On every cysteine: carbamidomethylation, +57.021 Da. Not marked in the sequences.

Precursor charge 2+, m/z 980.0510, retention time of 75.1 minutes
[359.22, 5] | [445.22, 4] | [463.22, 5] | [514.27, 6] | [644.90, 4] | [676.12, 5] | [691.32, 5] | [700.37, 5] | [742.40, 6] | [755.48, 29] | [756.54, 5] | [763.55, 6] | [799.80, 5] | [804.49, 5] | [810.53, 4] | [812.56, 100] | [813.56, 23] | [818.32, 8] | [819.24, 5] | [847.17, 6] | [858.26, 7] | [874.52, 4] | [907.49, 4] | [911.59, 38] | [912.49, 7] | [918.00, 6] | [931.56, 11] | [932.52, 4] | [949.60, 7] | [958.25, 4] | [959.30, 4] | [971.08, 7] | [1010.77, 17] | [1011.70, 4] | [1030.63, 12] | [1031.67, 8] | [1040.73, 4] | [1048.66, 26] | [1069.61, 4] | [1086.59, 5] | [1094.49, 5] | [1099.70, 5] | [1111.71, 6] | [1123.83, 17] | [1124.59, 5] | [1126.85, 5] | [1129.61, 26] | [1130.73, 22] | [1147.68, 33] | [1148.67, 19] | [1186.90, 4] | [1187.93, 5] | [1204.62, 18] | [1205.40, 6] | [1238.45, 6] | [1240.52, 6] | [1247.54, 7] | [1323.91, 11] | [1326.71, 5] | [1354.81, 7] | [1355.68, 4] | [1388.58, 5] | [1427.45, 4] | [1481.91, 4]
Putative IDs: {"SGSVFGTSLLVVGPEQLLR": "90%"}
PTMs: none
Calculated monoisotopic mass: 1958.0837 Da
Error: +1.9 ppm
Matched intensity: 66%
Bond coverage: 7 of 18
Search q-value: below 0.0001
Organism: Cutibacterium granulosum
Order not fixed by the main ion series: S1-F5, G6-T7, S8-L9, P14-R19
Ion assignments: 755.48 = y6, 756.54 = y6 M+1, 812.56 = y7, 813.56 = y7 M+1, 911.59 = y8, 912.49 = y8 M+1, 931.56 = b10-H2O, 932.52 = b10-H2O M+1, 949.60 = b10, 1010.77 = y9, 1011.70 = y9 M+1, 1030.63 = b11-H2O, 1031.67 = b11-H2O M+1, 1048.66 = b11, 1123.83 = y10, 1129.61 = b12-H2O, 1130.73 = b12-H2O M+1, 1147.68 = b12, 1148.67 = b12 M+1, 1204.62 = b13, 1323.91 = y12, 1481.91 = y14

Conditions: The sample was prepared from Cutibacterium granulosum DSM 20700. Digested with trypsin. Setup: Orbitrap Fusion Lumos, CID. Fragment tolerance: 0.5 m/z.